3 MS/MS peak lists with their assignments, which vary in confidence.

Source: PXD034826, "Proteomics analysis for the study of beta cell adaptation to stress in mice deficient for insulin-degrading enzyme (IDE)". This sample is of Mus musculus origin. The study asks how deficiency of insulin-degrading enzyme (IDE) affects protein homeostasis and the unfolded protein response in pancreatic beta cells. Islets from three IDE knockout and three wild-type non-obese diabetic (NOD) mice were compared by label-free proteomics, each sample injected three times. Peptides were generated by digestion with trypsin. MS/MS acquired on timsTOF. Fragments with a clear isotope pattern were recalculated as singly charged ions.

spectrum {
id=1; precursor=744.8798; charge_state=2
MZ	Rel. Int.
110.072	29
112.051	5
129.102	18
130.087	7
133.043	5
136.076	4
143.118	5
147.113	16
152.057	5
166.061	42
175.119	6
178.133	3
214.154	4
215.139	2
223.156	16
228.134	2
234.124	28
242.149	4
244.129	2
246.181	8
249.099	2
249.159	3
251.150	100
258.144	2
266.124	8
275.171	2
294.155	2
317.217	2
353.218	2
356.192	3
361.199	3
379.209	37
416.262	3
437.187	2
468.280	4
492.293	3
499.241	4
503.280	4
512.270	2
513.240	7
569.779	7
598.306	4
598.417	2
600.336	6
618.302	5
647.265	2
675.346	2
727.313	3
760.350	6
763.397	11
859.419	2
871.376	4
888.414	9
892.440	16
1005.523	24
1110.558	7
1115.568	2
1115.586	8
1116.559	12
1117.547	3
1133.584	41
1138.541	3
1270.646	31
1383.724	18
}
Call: IHQIEYAME[+57.0215]AVK
How sure: uncertain, 40%
Not ruled out: IHQIEYAM[+57.0215]EAVK [outside chance, 35%]
These differ only in where the modification sits.
Annotation (first sequence):
b2 251.150
b3 379.209
Imm-H 110.072
y1-18 129.102
a2 223.156
y1 147.113
y2 246.181
y1-17 130.087
y9 1110.558
y8^2 499.241
Imm-Y 136.076
y4 503.280
b3-18 361.199
b4 492.293
y3 317.217

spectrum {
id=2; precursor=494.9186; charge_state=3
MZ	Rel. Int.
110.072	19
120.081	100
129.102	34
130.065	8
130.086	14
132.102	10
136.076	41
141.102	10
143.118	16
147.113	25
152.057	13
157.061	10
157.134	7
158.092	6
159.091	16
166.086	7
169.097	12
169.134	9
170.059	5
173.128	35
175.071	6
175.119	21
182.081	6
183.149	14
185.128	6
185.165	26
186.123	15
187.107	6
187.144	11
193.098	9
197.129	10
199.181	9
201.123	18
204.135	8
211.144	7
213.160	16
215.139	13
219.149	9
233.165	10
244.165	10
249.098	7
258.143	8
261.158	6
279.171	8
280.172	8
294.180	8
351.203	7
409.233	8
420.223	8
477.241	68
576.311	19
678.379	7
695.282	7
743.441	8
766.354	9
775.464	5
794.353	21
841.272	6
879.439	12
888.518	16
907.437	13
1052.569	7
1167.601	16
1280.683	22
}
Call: SDIDEIVLVGGSTR with a sodium ion in place of a proton (+21.982 Da); the site is not settled
How sure: probable, 90%
Protein's organism: Mus musculus
Annotation:
y5 477.241
y12 1280.683
y1 175.119
b7 794.353
y6 576.311
y11 1167.601
b8 907.437
a8 879.439
a7 766.354
y4 420.223
y10 1052.569
b6 695.282
a2 175.071
y1-17 158.092

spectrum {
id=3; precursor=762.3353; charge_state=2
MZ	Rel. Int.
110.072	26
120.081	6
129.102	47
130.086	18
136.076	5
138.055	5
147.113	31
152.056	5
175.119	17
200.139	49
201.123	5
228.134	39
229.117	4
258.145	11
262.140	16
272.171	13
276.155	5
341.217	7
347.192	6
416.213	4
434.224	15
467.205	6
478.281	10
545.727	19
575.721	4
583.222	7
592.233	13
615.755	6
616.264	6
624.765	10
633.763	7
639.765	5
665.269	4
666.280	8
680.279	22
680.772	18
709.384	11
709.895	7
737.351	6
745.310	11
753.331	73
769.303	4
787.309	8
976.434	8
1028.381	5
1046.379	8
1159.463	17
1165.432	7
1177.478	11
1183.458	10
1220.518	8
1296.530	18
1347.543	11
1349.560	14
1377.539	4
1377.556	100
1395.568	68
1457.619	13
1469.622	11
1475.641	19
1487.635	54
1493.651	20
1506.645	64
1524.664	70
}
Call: NIIHGSDSVESAEK, carrying a calcium ion in place of two protons (+37.947 Da) at an undetermined site
How sure: probable, 90%
Annotation:
b13 1377.556
parent-18^2 753.331
a2 200.139
y1-18 129.102
b2 228.134
y1 147.113
Imm-H 110.072
b13-18^2 680.279
b10^2 545.727
y1-17 130.086
b13-17^2 680.772
y12 1296.530
b11-18 1159.463
y4 434.224
a13 1349.560
y11^2 592.233
y2-18 258.145
b11 1177.478
b12^2 624.765
b4 478.281
y11 1183.458
y7 787.309
b3 341.217
y11-18^2 583.222
y11-18 1165.432
b12-18^2 615.755
b7 737.351
y3 347.192
y2 276.155
y12-18^2 639.765
y10-18 1028.381
y7-18 769.303
y4-18 416.213